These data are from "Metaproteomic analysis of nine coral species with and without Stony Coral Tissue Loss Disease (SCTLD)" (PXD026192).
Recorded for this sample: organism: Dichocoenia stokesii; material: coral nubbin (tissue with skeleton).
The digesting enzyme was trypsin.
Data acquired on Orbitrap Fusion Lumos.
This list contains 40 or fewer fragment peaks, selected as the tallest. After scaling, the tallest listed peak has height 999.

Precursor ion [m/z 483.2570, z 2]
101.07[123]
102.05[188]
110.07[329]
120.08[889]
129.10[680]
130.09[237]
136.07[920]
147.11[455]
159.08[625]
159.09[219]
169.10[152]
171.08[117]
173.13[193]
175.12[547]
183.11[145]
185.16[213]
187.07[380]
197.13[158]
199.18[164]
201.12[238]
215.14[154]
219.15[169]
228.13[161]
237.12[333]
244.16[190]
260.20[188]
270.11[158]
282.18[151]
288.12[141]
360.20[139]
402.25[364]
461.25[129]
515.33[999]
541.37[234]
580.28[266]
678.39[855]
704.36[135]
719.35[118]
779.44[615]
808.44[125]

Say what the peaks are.
175.12: y1; 402.25: y3; 515.33: y4; 678.39: y5; 779.44: y6; 187.07: b2; 288.12: b3; 270.11: b3-H2O; 159.08: a2; 228.13: int LN; 136.07: imm(Y)

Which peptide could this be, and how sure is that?
1. DATYLNLR 98%

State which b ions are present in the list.
b2 and b3.

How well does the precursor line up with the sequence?
The theoretical value, m/z 483.2562, yields a relative error of +1.7 ppm.

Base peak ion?
The m/z 515.33 peak is y4, meaning the last 4 residues (LNLR), charge 1+.

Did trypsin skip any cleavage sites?
None present.